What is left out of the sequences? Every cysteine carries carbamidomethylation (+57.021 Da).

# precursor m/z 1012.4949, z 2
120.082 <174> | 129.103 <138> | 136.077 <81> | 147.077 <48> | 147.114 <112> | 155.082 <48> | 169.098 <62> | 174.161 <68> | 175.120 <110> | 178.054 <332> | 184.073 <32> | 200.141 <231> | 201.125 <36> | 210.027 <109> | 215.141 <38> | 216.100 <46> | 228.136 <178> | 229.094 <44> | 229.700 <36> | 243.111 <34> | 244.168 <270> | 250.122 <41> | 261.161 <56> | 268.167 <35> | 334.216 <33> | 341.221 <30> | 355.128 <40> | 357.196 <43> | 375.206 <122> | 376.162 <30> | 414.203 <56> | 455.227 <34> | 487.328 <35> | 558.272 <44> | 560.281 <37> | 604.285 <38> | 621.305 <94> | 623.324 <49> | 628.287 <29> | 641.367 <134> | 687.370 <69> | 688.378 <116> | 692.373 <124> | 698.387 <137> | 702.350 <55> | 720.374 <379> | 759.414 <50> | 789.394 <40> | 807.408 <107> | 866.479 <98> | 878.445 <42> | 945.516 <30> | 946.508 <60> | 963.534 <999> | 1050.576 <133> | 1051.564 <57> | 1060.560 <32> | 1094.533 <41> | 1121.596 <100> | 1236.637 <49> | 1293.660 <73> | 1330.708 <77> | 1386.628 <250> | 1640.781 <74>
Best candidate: NLFNNQGN(deam)ASPPAGPSNVPK - 95%
Modified residues: deamidation on N8 | Share of listed intensity explained: 53% | Cleavages seen: 12 of 19 | Source protein: FYN-binding protein 1 (FYB1, O15117) | Position in protein: 37-56 | Precursor neutral mass: 2022.975 Da
Ion assignments: 120.082 -> imm. F; 129.103 -> y1-H2O; 147.114 -> y1; 155.082 -> internal GP; 169.098 -> internal PA; 200.141 -> a2; 228.136 -> b2; 229.094 -> internal NN; 243.111 -> internal NQ; 244.168 -> y2; 261.161 -> internal LF; 357.196 -> b3-H2O; 375.206 -> b3; 376.162 -> internal FNN; 641.367 -> y6; 698.387 -> y7; 702.350 -> y15-H2O(2+); 866.479 -> y9; 945.516 -> y10-H2O; 946.508 -> y10-NH3; 963.534 -> y10; 1050.576 -> y11; 1121.596 -> y12; 1236.637 -> y13; 1293.660 -> y14

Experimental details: Species: Homo sapiens. Sample details: strain: Jurkat clone E6-1; material: cells; medium: RPMI-1640 with 10% FBS. Protease used: trypsin. The data come from Q Exactive. Processing: isotope clusters collapsed and converted to charge 1; other peaks left as measured.